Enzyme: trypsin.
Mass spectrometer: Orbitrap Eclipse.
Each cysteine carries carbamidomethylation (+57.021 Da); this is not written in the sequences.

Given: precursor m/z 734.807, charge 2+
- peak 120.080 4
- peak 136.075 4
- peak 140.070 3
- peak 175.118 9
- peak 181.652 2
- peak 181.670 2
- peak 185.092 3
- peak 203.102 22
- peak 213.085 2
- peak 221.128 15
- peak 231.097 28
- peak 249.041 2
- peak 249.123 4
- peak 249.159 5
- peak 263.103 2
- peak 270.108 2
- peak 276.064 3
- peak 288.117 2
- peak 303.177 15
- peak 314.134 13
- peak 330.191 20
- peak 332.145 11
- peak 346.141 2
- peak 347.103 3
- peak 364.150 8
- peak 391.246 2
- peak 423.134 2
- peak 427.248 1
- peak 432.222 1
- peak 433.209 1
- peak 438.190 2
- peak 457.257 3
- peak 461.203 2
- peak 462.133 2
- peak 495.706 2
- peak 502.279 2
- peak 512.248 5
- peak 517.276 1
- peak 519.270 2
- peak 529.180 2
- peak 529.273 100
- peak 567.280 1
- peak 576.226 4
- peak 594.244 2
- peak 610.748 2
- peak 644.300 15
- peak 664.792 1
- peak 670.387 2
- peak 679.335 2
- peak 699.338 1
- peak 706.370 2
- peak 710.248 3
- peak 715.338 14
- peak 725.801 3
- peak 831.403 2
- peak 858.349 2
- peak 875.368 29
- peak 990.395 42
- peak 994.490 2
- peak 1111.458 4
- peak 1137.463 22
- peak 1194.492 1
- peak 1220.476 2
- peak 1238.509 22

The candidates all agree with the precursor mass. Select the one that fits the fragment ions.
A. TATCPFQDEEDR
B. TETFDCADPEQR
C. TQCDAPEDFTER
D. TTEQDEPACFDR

B
Count the b and y ions that match: 1 for A, 15 for B, 1 for C and 4 for D.

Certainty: secure
Fragment matches: 120.080 (immonium F) | 175.118 (y1) | 203.102 (a2) | 213.085 (b2-H2O) | 221.128 (internal TF-CO) | 231.097 (b2) | 249.123 (internal TF) | 263.103 (internal FD) | 276.064 (internal DC) | 303.177 (y2) | 314.134 (b3-H2O) | 332.145 (b3) | 346.141 (internal TFD-H2O) | 347.103 (internal DCA) | 364.150 (internal TFD) | 423.134 (internal FDC) | 432.222 (y3) | 438.190 (y7++) | 461.203 (b4-H2O) | 495.706 (y8++) | 512.248 (y4-NH3) | 529.273 (y4) | 576.226 (b5-H2O) | 594.244 (b5) | 610.748 (y10-H2O++) | 644.300 (y5) | 715.338 (y6) | 725.801 (p-H2O++) | 858.349 (y7-NH3) | 875.368 (y7) | 990.395 (y8) | 1137.463 (y9) | 1238.509 (y10)